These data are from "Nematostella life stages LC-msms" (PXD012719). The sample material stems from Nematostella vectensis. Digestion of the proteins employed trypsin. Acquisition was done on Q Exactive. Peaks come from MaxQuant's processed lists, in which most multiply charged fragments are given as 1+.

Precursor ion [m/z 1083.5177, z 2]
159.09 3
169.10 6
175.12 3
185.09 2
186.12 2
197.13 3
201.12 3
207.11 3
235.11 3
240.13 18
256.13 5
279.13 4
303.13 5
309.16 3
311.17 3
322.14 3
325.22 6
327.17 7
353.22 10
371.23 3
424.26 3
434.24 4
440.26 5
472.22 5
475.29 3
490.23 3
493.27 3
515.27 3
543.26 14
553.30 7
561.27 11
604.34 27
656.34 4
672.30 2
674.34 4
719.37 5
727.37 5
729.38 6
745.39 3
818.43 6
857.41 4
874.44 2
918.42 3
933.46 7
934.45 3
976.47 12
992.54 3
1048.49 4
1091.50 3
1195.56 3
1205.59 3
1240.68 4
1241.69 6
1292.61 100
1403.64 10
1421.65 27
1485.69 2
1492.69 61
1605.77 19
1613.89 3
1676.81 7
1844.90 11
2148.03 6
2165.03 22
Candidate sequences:
#1 SFSPAAIAEPFDDVDGLSTAR (99%)
Precursor mass error: -3.2 ppm | Share of listed intensity explained: 77% | Bond coverage: 15 of 20 | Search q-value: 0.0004 | Protein match: Uncharacterized protein (NEMVEDRAFT_v1g238768, A7RJJ8) | Residues: 262-282 | Taxon: Nematostella vectensis | Measured neutral mass: 2165.021 Da | Stretches of unproven order: S1-F2, P4-A5, G16-L17, S18-A20
Peaks accounted for: 169.10 = internal PA, 175.12 = y1, 185.09 = internal SP, 201.12 = internal LS, 207.11 = a2, 235.11 = b2, 240.13 = internal PAA, 256.13 = internal SPA, 322.14 = b3, 327.17 = internal SPAA, 353.22 = internal PAAI, 424.26 = internal PAAIA, 434.24 = y4, 472.22 = b5-18, 490.23 = b5, 543.26 = b6-18, 553.30 = internal PAAIAE, 561.27 = b6, 604.34 = y6, 656.34 = b7-18, 674.34 = b7, 719.37 = y7, 727.37 = b8-18, 745.39 = b8, 818.43 = y8, 874.44 = b9, 933.46 = y9, 1048.49 = y10, 1195.56 = y11, 1292.61 = y12, 1403.64 = y13-18, 1421.65 = y13, 1492.69 = y14, 1605.77 = y15, 1676.81 = y16, 1844.90 = y18